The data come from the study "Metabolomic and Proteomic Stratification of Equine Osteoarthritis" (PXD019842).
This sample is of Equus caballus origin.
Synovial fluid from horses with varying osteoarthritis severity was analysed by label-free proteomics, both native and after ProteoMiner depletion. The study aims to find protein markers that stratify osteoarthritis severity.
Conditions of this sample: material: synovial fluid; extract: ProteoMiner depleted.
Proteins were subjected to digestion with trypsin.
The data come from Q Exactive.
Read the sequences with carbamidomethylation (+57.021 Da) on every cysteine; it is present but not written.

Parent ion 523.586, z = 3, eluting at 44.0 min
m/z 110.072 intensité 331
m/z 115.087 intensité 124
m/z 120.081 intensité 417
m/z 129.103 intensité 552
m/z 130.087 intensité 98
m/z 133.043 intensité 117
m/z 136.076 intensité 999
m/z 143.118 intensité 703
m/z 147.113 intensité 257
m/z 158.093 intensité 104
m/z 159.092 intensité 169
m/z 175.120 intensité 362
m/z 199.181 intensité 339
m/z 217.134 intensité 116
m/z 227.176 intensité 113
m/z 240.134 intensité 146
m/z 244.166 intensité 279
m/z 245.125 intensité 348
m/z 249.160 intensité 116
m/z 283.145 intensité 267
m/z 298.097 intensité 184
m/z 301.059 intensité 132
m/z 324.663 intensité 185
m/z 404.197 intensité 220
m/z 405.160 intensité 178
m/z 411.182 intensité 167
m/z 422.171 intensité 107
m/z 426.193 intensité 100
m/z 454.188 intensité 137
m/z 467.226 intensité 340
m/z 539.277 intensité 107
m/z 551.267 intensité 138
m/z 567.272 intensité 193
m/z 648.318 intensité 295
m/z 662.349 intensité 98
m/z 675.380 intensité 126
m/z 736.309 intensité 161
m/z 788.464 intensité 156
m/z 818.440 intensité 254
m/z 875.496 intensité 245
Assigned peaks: immonium H 110.072; immonium F 120.081; a2 129.103; y1-NH3 130.087; immonium C(cam) 133.043; y1 147.113; int PAA 240.134; y2 244.166; y5++ 324.663; y3 404.197; int PFC 405.160; int CHI 411.182; a4 426.193; b4 454.188; a5 539.277; y4 551.267; b5 567.272; y5 648.318
Likeliest peptide: GVCHIPAADPFCPK (99%)
Formula: C69H105N19O19S2
Calculated mass: 1567.7276 Da
Cleavages seen: 7 of 13
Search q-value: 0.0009
Order not fixed by the main ion series: G1-H4, P6-D9